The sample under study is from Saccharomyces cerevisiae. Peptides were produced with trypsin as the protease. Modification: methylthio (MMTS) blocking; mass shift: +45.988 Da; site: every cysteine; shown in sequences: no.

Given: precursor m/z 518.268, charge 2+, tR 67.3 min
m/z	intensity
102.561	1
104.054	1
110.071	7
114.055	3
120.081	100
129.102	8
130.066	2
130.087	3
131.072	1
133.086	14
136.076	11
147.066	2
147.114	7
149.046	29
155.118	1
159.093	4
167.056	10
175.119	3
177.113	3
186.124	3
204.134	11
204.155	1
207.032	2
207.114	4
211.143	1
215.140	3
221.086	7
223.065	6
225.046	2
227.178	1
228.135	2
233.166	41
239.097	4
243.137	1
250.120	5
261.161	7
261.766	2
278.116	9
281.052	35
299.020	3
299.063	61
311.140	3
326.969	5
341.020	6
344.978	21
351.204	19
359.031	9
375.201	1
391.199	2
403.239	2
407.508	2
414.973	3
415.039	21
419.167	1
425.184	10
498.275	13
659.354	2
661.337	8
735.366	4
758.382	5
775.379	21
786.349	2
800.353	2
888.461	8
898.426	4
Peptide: FLNYFFGK, confident
Modified residues: none
Bond coverage: 7 of 7
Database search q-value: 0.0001
Protein: Dynamin-related protein DNM1 (DNM1, P54861)
Location: 606-613
Protein's organism: Saccharomyces cerevisiae
Measured neutral mass: 1034.521 Da
Marked peaks:
ion	m/z
immonium F	120.081
y1-H2O	129.102
y1-NH3	130.087
immonium Y	136.076
y1	147.114
y2-H2O	186.124
y2	204.134
int(LN)	228.135
a2	233.166
int(NY-CO)	250.120
b2	261.161
int(NY)	278.116
int(YF)	311.140
y3	351.204
b3	375.201
int(LNY)	391.199
int(NYF)	425.184
y4	498.275
y5	661.337
y6	775.379
y7	888.461